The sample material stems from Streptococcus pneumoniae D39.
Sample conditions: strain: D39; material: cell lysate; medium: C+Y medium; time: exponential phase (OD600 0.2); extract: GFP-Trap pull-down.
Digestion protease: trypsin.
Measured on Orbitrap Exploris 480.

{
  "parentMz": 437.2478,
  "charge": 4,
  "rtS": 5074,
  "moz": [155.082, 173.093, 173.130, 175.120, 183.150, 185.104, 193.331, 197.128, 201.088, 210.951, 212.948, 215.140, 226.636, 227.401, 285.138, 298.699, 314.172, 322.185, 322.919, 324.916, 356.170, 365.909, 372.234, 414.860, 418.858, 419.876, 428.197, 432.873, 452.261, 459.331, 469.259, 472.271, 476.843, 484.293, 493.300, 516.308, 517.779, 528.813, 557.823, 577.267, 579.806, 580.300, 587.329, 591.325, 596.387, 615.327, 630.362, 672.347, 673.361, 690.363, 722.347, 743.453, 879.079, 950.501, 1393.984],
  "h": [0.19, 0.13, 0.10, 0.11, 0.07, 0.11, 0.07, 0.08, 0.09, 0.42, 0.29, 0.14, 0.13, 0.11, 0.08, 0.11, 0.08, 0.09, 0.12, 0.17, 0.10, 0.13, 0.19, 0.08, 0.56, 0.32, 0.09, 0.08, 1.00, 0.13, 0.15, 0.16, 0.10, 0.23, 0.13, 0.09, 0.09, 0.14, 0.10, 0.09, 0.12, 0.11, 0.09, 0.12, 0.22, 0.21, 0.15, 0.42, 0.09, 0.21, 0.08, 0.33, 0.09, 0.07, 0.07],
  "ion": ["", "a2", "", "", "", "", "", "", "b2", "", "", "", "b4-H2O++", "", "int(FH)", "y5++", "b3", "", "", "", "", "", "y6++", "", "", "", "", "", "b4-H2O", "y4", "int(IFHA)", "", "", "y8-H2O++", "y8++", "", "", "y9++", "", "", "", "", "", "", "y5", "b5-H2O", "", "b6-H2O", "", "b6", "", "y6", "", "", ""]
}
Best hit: EALRYGAEIFHALKK (0.99)
PTMs: none
Formula: C81H128N22O21
Monoisotopic mass: 1744.9624 Da
Matched intensity: 44%
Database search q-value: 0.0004
Taxon: Streptococcus pneumoniae